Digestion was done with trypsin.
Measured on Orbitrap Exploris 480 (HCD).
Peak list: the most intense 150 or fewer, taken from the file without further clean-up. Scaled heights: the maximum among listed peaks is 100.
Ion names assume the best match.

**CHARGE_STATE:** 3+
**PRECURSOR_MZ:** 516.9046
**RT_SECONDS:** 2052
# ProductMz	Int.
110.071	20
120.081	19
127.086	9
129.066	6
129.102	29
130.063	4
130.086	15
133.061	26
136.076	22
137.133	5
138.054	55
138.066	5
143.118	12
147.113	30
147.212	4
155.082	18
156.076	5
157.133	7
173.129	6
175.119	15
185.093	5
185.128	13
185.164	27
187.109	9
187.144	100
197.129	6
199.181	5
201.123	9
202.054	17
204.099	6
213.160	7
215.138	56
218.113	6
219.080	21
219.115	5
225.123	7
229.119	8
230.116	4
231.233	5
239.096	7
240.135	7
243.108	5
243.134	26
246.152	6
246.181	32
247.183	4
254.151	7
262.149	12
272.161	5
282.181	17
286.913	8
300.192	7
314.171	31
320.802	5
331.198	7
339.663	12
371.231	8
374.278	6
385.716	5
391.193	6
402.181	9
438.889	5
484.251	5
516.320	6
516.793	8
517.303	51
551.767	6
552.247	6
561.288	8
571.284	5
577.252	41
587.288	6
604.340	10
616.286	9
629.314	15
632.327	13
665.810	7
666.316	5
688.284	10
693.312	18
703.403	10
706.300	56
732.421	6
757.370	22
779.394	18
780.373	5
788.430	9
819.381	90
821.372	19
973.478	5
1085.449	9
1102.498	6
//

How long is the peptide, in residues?
Residue count: 14.

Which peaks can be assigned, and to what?
147.11 = y1, 246.18 = y2, 561.29 = y5, 632.33 = y6, 779.39 = y7, 973.48 = y9, 551.77 = y10^2+, 616.29 = y11^2+, 665.81 = y12^2+, 219.08 = b2, 129.10 = y1-18, 130.09 = y1-17, 155.08 = b2-64, 254.15 = b3-64, 110.07 = immonium H, 120.08 = immonium F, 247.18 = y2 M+1, 666.32 = y12^2+ M+1

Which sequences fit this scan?
AM(ox)VEEGHFAAEDVK (firm)

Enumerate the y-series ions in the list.
y1, y2, y5, y6, y7, y9, y10, y11 and y12.

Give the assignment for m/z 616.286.
At m/z 616.286 the ion is y11^2+, which denotes the last 11 residues (EEGHFAAEDVK), charge 2+.